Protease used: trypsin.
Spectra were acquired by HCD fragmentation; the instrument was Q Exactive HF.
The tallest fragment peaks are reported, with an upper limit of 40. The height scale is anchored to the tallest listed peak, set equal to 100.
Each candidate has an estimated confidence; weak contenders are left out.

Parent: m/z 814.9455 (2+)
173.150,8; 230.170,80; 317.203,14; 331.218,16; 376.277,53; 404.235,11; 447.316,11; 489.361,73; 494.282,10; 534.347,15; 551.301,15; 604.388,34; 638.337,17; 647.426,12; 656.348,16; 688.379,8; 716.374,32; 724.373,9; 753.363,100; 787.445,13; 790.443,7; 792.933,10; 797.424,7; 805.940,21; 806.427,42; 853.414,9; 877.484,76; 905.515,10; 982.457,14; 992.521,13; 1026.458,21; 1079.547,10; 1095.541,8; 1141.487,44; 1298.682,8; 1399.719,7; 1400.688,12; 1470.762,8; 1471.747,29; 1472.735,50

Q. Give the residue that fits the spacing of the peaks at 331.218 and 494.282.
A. The interval measures 163.064 and matches tyrosine (Y), residue mass 163.063.

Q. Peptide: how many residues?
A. Length: 10 residues.

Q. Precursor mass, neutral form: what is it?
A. 1627.876 Da, found by subtracting 1.00728 from the m/z and multiplying the difference by 2.

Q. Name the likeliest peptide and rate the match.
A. (tmt)-TYTEEELSAK(tmt) (secure, 99%)

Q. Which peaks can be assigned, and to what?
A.
m/z 230.170: tag ion
m/z 331.218: b_1+
m/z 376.277: y_1+
m/z 447.316: y_2+
m/z 494.282: b_2+
m/z 534.347: y_3+
m/z 647.426: y_4+
m/z 724.373: b_4+
m/z 805.940: precursor-H2O++
m/z 806.427: precursor-NH3++
m/z 853.414: b_5+
m/z 905.515: y_6+
m/z 982.457: b_6+
m/z 1095.541: b_7+
m/z 1298.682: y_9+

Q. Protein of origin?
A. F-actin monooxygenase (Mical3, A0A8I6A4K7), residues 2016 to 2025; the same sequence is also encoded elsewhere (other genes: 1).

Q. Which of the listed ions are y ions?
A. y1, y2, y3, y4, y6 and y9.